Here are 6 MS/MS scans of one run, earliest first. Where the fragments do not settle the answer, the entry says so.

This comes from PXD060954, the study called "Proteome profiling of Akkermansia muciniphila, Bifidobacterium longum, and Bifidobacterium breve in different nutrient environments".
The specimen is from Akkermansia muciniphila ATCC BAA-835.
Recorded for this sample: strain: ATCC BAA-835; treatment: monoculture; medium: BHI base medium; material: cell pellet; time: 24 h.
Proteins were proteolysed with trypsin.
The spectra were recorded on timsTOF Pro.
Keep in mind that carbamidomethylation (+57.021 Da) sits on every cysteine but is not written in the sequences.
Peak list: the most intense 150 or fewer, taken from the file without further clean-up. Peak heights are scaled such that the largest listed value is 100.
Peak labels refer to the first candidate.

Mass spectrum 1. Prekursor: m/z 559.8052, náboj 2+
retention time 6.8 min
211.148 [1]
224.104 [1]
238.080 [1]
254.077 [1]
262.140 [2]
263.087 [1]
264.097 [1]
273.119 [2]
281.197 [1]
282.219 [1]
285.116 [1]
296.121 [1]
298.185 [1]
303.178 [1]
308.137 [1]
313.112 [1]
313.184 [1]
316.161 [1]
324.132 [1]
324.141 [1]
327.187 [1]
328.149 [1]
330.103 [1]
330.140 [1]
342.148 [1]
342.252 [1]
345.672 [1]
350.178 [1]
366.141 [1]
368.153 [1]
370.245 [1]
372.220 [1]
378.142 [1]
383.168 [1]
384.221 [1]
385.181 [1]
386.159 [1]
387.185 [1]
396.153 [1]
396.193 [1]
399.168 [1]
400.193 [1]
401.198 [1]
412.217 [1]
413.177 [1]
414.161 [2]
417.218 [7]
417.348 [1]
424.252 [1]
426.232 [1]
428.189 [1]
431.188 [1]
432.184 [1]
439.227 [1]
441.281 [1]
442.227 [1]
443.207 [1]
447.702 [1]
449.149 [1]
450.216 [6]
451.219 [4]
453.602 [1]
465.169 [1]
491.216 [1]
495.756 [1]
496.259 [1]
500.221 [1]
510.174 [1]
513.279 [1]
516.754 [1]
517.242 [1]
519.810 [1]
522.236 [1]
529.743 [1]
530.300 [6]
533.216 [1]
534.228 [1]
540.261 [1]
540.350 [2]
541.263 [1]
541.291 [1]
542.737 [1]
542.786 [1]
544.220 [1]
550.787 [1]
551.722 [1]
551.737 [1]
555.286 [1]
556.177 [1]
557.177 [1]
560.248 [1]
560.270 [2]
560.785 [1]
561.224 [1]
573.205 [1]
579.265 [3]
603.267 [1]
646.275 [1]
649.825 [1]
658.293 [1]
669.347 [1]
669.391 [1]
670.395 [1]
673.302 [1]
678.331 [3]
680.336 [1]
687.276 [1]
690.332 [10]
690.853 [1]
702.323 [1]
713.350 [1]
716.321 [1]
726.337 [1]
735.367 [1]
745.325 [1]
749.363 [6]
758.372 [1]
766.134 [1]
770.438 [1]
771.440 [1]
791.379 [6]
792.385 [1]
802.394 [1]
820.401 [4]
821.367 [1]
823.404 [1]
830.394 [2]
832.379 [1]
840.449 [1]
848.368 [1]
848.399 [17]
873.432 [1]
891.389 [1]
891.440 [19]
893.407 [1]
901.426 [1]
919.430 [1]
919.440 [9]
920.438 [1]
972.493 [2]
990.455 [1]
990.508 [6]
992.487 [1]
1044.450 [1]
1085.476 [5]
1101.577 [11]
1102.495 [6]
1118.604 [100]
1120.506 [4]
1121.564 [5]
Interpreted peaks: 262.140 y2 | 450.216 y4 | 579.265 y5 | 678.331 y6 | 749.363 y7 | 820.401 y8 | 891.440 y9 | 990.508 y10 | 495.756 y10^2 | 370.245 b4 | 441.281 b5 | 540.350 b6 | 669.391 b7 | 770.438 b8 | 972.493 b10 | 802.394 y8-H2O | 873.432 y9-H2O | 281.197 b3-H2O | 424.252 b5-NH3 | 840.449 b9-NH3 | 342.252 a4 | 1118.604 p | 313.184 int. VAAA | 451.219 y4 isotope | 496.259 y10^2 isotope | 670.395 b7 isotope
Best candidate: KVAAAVETSDK
Confidence: 99%
Competing matches: none found
Source protein: Small ribosomal subunit protein bS20 (rpsT, B2UM23)
Precursor neutral mass: 1117.596 Da

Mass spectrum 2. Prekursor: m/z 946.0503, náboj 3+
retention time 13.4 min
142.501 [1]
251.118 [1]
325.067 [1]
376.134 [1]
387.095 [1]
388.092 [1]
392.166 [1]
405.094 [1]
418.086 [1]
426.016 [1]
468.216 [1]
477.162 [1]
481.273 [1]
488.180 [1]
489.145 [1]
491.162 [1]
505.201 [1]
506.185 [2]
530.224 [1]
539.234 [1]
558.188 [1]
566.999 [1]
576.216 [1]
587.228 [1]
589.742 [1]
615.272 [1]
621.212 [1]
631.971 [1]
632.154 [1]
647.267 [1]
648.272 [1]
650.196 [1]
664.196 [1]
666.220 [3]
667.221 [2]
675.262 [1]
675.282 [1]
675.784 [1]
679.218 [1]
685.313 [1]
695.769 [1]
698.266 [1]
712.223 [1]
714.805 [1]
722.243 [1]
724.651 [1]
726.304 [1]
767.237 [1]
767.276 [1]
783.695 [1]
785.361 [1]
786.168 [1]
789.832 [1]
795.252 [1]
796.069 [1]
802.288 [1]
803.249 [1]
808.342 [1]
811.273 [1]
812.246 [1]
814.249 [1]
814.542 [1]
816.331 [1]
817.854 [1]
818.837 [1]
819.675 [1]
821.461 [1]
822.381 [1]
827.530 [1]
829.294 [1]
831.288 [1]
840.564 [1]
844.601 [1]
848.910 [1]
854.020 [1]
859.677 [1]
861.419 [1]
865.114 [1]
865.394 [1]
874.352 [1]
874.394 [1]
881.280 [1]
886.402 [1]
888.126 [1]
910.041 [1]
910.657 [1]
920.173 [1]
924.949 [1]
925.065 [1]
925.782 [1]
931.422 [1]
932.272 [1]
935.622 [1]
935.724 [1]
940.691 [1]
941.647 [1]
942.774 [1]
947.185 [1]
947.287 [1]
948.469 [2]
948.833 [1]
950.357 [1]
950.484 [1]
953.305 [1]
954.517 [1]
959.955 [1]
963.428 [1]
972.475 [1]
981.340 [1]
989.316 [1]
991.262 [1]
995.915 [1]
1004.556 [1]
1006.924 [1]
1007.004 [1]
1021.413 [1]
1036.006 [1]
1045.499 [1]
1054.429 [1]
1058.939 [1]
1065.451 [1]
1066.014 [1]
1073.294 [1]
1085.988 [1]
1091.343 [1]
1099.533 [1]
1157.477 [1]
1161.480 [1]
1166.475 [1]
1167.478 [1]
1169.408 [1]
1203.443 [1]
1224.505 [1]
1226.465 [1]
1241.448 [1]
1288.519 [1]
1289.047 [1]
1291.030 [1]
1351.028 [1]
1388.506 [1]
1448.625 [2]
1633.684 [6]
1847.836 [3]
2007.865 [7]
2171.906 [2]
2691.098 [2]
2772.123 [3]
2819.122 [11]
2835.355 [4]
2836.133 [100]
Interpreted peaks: 675.282 y12^2 | 1448.625 y13 | 1847.836 y17 | 2007.865 y18 | 506.185 b4 | 666.220 b5 | 989.316 b7 | 1203.443 b9 | 648.272 y6-NH3 | 530.224 y9-H2O^2 | 995.915 y18-NH3^2 | 1157.477 y20-NH3^2 | 488.180 b4-H2O | 811.273 b6-H2O | 2836.133 p | 667.221 b5 isotope | 675.784 y12^2 isotope
Best candidate: FNEDCYCTIGQVGNTQHM(+15.99)NEMSGK
Confidence: 50%
Competing matches: FNEDCYCTIGQVGNTQHMNEM(+15.99)SGK (40%)
The peaks do not settle the modification site.
Source protein: Large ribosomal subunit protein uL2 (rplB, B2UMT7)
Precursor neutral mass: 2835.129 Da

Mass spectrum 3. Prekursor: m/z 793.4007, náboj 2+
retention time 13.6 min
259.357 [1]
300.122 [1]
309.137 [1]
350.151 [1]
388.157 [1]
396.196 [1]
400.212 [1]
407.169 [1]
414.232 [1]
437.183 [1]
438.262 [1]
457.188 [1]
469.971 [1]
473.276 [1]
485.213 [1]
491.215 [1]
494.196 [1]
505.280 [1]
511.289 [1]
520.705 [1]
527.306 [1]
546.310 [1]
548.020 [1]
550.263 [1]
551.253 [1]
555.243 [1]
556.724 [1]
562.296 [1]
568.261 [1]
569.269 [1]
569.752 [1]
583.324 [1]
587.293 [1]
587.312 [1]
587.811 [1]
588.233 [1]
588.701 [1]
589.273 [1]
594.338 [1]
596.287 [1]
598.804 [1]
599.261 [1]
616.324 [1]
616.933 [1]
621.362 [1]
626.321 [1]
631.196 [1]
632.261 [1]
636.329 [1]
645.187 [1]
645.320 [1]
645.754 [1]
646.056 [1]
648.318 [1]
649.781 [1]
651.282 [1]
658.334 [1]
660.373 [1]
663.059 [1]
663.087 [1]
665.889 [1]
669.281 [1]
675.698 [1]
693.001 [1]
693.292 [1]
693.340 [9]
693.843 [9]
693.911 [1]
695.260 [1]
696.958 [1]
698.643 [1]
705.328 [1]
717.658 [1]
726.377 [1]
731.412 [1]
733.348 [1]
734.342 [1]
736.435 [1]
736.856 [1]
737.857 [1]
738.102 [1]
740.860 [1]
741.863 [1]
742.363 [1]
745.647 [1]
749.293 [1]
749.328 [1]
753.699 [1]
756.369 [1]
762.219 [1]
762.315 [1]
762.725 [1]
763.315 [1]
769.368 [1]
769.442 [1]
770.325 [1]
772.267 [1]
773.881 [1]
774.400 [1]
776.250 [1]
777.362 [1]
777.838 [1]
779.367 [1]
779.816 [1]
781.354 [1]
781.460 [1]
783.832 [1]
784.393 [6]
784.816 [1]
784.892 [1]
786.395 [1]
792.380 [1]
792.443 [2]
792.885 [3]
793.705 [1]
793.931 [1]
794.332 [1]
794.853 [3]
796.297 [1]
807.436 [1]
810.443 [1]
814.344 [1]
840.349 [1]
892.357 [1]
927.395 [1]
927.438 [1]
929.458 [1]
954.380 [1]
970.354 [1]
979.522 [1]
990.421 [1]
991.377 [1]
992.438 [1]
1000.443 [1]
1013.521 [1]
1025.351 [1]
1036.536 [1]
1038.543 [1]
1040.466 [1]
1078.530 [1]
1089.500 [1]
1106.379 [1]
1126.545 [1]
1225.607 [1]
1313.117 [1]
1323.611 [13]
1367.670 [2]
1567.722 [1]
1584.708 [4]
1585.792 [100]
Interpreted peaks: 660.373 y7 | 807.436 y8 | 979.522 y10 | 1036.536 y11 | 587.312 y12^2 | 693.340 y14^2 | 736.856 y15^2 | 550.263 b5 | 779.367 b8 | 1040.466 b10 | 1367.670 y14-H2O | 589.273 b6-H2O | 784.393 p-H2O^2 | 1585.792 p | 587.811 y12^2 isotope | 693.843 y14^2 isotope | 784.892 p-H2O^2 isotope
Best candidate: LSPDHGTAFNLAGTGK
Confidence: 60%
Competing matches: none found
Precursor neutral mass: 1584.787 Da
Probably co-isolated: FIPHVVEPSAGCDR, 2+, precursor 792.39. Ions: 594.338 b5 | 762.315 y7 | 1089.500 y10 | 1323.611 y12

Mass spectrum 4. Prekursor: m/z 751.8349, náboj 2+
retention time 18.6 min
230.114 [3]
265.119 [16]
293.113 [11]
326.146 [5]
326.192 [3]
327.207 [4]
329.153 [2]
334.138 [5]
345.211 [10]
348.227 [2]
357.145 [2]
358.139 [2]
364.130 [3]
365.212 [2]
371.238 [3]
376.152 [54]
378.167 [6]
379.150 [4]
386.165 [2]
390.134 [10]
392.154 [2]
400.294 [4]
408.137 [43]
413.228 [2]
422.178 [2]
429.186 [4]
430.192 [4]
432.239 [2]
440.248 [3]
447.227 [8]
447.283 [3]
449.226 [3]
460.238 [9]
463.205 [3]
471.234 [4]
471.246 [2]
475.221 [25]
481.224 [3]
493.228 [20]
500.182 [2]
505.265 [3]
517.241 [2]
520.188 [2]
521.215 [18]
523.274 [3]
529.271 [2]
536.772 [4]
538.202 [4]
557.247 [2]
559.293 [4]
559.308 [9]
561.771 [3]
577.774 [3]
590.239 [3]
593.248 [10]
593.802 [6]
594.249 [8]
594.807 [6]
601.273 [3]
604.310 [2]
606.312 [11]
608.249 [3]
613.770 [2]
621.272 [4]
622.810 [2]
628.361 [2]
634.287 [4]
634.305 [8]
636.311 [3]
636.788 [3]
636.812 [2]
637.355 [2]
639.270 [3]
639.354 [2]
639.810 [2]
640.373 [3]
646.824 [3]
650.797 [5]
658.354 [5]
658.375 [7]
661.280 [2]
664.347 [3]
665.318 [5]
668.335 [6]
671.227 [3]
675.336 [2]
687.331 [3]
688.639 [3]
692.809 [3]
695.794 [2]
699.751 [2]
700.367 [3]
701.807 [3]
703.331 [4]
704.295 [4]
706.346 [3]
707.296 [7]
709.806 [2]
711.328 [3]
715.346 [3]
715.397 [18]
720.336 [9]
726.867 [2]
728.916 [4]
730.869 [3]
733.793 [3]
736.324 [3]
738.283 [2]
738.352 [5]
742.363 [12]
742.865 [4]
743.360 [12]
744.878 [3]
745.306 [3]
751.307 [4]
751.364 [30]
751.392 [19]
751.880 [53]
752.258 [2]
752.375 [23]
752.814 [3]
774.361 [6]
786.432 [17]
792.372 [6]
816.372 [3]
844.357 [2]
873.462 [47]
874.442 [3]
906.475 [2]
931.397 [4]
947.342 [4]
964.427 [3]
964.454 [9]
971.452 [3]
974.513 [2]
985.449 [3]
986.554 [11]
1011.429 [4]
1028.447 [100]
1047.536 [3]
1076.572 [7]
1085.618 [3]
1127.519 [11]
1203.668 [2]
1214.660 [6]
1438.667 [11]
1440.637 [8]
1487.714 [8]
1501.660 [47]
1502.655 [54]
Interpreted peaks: 687.331 y5 | 931.397 y7 | 1028.447 y8 | 1127.519 y9 | 376.152 b3 | 475.221 b4 | 738.352 y6-CH4SO | 964.454 y8-CH4SO | 1011.429 y8-NH3 | 358.139 b3-H2O | 447.227 a4 | 1502.655 p | 334.138 int. DAF
Best candidate: LDM(+15.99)VPEDAFFM(+15.99)R
Confidence: 90%
Competing matches: none found
Source protein: ATP synthase subunit beta (atpD, B2UNX4)
Precursor neutral mass: 1501.655 Da

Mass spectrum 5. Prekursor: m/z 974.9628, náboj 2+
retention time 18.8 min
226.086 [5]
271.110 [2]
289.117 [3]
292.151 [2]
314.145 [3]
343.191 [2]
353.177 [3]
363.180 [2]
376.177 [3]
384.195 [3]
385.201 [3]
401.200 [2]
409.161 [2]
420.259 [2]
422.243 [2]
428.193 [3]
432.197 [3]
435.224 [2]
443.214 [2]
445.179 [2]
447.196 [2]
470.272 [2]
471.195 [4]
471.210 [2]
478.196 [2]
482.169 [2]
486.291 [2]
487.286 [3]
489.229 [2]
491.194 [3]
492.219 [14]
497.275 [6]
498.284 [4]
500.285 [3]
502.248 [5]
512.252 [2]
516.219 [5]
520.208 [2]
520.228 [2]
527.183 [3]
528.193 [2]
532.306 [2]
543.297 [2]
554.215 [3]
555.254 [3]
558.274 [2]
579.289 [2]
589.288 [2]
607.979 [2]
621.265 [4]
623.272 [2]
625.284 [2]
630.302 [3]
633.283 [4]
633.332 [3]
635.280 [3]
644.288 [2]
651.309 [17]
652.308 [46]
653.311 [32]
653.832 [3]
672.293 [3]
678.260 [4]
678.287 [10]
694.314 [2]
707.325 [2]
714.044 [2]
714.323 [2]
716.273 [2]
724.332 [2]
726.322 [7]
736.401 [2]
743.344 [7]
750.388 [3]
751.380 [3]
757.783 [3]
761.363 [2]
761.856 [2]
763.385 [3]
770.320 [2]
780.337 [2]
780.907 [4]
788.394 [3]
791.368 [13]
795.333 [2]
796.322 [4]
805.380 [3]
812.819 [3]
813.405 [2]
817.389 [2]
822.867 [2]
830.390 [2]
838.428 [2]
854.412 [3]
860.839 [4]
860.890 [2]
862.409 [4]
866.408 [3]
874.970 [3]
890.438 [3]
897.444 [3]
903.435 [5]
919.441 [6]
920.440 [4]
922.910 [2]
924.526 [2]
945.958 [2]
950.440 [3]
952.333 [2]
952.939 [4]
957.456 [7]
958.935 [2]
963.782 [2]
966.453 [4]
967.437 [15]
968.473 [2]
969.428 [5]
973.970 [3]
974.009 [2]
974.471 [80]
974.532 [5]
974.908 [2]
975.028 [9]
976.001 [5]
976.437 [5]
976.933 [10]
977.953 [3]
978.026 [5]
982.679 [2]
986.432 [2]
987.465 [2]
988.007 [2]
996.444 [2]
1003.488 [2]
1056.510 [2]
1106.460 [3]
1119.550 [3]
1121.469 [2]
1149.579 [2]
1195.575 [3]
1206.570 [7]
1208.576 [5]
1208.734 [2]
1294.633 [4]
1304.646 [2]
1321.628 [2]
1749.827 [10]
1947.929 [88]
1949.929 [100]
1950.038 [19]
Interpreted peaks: 363.180 y3 | 492.219 y4 | 621.265 y5 | 678.287 y6 | 791.368 y7 | 862.409 y8 | 1119.550 y11 | 1206.570 y12 | 1749.827 y17 | 314.145 b3 | 445.179 b4 | 516.219 b5 | 743.344 b7 | 830.390 b8 | 652.308 y13-NH3^2 | 866.408 y17-H2O^2 | 726.322 b7-NH3 | 968.473 b10-H2O | 969.428 b10-NH3 | 966.453 p-NH3^2
Best candidate: AQNMALNSGVTALGEEMGR
Confidence: 99%
Competing matches: none found
Source protein: Cobyric acid synthase (cobQ, B2UM57)
Precursor neutral mass: 1947.911 Da

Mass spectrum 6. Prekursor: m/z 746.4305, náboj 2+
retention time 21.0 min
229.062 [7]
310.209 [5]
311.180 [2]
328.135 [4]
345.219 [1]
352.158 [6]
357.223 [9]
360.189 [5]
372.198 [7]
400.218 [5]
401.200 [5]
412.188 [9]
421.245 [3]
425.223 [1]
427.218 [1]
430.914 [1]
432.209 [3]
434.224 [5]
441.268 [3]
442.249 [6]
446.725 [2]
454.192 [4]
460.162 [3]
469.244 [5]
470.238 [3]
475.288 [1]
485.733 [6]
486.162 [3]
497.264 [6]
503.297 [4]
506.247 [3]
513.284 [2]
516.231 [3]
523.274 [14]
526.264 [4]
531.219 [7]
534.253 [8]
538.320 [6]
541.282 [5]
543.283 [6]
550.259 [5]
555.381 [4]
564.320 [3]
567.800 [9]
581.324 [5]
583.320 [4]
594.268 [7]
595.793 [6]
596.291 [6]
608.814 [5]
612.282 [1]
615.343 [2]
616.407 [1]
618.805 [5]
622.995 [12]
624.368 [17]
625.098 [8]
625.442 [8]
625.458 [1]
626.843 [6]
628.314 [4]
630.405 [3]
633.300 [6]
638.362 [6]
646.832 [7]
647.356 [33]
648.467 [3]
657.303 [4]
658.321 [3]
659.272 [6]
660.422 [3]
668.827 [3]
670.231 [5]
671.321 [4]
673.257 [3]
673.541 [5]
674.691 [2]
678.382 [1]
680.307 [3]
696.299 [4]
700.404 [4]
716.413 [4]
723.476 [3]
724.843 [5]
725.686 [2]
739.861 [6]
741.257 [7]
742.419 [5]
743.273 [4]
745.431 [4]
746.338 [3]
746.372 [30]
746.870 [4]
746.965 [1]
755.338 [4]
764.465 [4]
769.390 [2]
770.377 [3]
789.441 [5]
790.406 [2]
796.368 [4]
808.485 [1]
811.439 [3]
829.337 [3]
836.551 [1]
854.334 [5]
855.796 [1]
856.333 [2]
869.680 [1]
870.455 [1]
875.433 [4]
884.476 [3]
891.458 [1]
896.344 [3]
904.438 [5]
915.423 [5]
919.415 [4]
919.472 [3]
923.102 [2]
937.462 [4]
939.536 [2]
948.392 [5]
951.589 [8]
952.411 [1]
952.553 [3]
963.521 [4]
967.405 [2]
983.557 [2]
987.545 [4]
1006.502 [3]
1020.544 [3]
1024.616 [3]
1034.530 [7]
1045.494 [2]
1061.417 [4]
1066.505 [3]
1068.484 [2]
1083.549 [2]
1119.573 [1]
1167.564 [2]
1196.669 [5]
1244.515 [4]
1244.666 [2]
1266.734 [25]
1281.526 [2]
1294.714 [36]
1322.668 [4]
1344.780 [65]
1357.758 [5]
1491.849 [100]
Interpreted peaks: 555.381 y5 | 723.476 y7 | 836.551 y8 | 951.589 y9 | 624.368 y12^2 | 1344.780 y13 | 470.238 b4 | 541.282 b5 | 769.390 b7 | 937.462 b9 | 1034.530 b10 | 503.297 y10-NH3^2 | 523.274 b5-H2O | 919.472 b9-H2O | 513.284 a5 | 1491.849 p
Best candidate: FPPQADIPAPVLVK
Confidence: 90%
Competing matches: none found
Source protein: Abhydrolase family protein (Amuc_1391, B2UKU2)
Precursor neutral mass: 1490.846 Da